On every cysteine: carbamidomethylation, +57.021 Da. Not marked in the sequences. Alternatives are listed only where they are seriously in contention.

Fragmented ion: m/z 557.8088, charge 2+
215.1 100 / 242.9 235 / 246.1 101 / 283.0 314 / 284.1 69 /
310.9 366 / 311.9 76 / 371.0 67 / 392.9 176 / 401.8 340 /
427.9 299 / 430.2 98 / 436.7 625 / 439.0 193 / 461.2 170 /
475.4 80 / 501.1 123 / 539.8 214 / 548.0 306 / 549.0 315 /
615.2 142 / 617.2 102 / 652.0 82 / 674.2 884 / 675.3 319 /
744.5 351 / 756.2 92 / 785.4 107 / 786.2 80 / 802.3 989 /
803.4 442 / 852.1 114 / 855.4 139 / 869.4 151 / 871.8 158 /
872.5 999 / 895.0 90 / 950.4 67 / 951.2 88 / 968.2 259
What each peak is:
y2 +VK: 246.1
y4 +AI: 430.2
y5 +A: 501.1
y6 +N: 615.2
y7 +E: 744.5
y8 +Q: 872.5
y8(2+): 436.7
b2 +LE: 242.9
b3 +Q: 371.0
b7: 756.2
b8 +I: 869.4
b9 +V: 968.2
y8-NH3: 855.4
b9-H2O: 950.4
a2: 215.1
parent-H2O(2+): 549.0
Top candidate: LEQENAAIVK, firm
Modified residues: none | Monoisotopic mass: 1113.6030 Da | Error: +0.1 ppm | Bonds covered: 8 of 9 | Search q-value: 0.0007 | Protein match: Fumarate hydratase class II (fumC, A0A2T5I976) | Residues: 167-176 | Protein's organism: Trichococcus patagoniensis | Observed mass: 1113.603 Da

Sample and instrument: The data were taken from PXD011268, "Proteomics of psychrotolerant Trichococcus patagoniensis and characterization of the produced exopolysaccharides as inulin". Sample organism: Trichococcus patagoniensis. Proteolysis: trypsin. Which instrument and fragmentation? LTQ Orbitrap and CID. Fragment m/z values are accurate only to about 0.5.